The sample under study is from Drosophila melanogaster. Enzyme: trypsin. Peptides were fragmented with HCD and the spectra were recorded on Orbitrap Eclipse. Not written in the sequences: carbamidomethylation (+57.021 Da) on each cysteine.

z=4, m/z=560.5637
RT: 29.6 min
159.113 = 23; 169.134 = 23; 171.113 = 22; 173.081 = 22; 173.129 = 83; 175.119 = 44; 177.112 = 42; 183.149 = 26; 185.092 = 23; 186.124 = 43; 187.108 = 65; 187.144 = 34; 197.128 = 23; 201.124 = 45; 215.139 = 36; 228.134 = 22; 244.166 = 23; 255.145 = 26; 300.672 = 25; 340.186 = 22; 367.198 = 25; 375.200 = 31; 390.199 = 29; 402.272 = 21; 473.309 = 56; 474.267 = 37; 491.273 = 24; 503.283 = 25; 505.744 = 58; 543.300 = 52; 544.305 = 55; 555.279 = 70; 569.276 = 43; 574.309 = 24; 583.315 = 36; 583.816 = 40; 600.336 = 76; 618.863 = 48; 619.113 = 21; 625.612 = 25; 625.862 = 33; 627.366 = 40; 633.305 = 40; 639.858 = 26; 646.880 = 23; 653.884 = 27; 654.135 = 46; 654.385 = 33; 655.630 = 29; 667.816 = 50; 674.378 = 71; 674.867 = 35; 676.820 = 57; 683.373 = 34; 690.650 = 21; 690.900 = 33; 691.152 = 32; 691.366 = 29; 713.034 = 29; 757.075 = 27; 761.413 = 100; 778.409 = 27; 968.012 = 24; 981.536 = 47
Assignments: y1 +R = 175.119, y4 +TTP = 474.267, y6 +IS = 674.378, y7 +S = 761.413, b9 = 981.536, b9++ = 491.273, b11++ +PS = 583.315, b12++ +I = 639.858, b13++ +S = 683.373, y2-NH3 = 255.145, b11-H2O++ = 574.309, b11++ isotope = 583.816
Peptide: KPTKPSQDVPSISLSISTTPR
Conf.: 90%
Alternatives: none found
Mods: none
Precursor mass error: +1.7 ppm
Intensity explained: 21%
Bond coverage: 8 of 20
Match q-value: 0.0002
Protein's organism: Drosophila melanogaster
Precursor neutral mass: 2238.226 Da
Order taken from the database: K1-V9, P10-S11, I16-S17, T18-P20